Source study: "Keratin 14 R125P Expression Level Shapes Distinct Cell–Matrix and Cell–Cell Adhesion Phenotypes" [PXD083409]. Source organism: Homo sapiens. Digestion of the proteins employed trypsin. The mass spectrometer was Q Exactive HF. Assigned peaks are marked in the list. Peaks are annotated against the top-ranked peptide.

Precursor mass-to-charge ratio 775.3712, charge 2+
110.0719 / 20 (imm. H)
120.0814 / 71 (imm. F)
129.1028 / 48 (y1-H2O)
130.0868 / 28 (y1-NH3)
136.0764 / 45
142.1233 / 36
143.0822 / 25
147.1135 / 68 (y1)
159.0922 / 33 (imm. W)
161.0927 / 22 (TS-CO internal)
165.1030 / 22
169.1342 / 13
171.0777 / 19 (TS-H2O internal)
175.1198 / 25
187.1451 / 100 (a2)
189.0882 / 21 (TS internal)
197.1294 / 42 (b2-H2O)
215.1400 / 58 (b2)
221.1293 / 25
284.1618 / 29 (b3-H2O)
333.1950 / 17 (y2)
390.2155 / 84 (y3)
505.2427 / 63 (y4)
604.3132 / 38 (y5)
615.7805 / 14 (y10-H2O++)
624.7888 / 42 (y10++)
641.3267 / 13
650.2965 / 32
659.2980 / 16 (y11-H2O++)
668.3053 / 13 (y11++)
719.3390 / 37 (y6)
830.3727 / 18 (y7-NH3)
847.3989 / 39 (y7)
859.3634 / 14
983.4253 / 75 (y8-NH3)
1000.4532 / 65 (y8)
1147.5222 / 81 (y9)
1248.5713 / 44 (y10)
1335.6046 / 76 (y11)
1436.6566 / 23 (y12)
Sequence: ITSTFH[+15.9949]QDVDGWK, probability 90%
Modified residues: oxidation on H6
Calculated mass: 1548.7209 Da
Share of listed intensity explained: 84%
Backbone bonds with an ion: 12 of 12
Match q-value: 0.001
From protein: Laminin subunit gamma-2 (LAMC2, Q13753)
Location: 207-219
Taxon: Homo sapiens
Order not fixed by the main ion series: none